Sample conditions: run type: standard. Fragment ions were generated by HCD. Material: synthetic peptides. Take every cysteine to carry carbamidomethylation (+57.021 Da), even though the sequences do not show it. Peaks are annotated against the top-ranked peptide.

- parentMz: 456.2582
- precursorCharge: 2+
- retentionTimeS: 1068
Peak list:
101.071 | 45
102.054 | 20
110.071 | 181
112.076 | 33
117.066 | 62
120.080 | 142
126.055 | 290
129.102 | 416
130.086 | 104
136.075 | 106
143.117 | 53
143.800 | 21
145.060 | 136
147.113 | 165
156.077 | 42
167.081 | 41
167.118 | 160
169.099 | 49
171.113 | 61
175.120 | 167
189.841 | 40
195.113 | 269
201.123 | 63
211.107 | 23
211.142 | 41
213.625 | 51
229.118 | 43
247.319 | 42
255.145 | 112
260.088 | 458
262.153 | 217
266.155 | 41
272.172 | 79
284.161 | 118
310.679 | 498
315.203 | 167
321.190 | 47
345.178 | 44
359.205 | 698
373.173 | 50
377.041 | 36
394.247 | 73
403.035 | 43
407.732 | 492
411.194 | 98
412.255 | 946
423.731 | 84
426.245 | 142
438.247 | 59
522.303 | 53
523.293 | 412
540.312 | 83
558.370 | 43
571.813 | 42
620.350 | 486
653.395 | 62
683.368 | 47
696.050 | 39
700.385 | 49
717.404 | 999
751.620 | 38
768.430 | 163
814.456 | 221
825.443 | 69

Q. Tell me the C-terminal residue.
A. Arginine [R].

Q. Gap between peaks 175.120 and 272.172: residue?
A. The spacing of 97.052 matches proline (P), whose residue mass is 97.053.

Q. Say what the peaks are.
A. 717.404 y7, 359.205 y7^2, 310.679 y6^2, 407.732 y8^2, 620.350 y6, 523.293 y5, 195.113 b2, 814.456 y8, 262.153 y5^2, 175.120 y1, 167.118 a2, 426.245 y4, 255.145 y2-17, 272.172 y2, 213.625 y4^2

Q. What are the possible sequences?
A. PPPPPPGPR
Probability: 99%

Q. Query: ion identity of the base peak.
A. The peak at m/z 717.404 is y7: the last 7 residues (PPPPGPR), charge 1+.

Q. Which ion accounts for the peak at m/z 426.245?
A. The peak at m/z 426.245 is y4: the last 4 residues (PGPR), charge 1+.